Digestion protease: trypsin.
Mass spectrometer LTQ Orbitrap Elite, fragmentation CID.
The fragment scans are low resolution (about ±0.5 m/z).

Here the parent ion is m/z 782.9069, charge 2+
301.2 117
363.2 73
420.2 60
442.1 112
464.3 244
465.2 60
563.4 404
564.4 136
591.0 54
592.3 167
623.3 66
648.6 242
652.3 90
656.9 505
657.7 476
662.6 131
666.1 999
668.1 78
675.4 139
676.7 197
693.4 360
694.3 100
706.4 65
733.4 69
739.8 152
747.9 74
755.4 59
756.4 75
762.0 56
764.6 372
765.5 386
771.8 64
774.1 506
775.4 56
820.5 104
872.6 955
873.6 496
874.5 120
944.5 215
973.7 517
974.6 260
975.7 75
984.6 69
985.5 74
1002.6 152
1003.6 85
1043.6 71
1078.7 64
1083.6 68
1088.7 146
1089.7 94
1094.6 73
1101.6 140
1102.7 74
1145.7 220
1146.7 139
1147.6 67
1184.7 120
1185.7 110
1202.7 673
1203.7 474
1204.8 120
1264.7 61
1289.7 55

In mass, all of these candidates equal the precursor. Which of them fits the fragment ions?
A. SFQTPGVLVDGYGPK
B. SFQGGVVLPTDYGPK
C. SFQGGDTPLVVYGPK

Candidate C: SFQGGDTPLVVYGPK. Match counts for b and y ions: 8 for A, 12 for B and 19 for C.

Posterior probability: 0.99
Peaks accounted for:
y3	301.2
b3	363.2
b4	420.2
y4	464.3
y4 13C	465.2
y5	563.4
y5 13C	564.4
b6	592.3
y6	662.6
y13^2	666.1
b7-18	675.4
b7	693.4
b7 13C	694.3
y14^2	739.8
precursor-18^2	774.1
y7	775.4
y8	872.6
y8 13C	873.6
y9	973.7
y9 13C	974.6
b10-18	984.6
b10-17	985.5
b10	1002.6
b10 13C	1003.6
b11-18	1083.6
y10	1088.7
y10 13C	1089.7
b11	1101.6
b11 13C	1102.7
y11	1145.7
y11 13C	1146.7
y12-18	1184.7
y12	1202.7
y12 13C	1203.7
b12	1264.7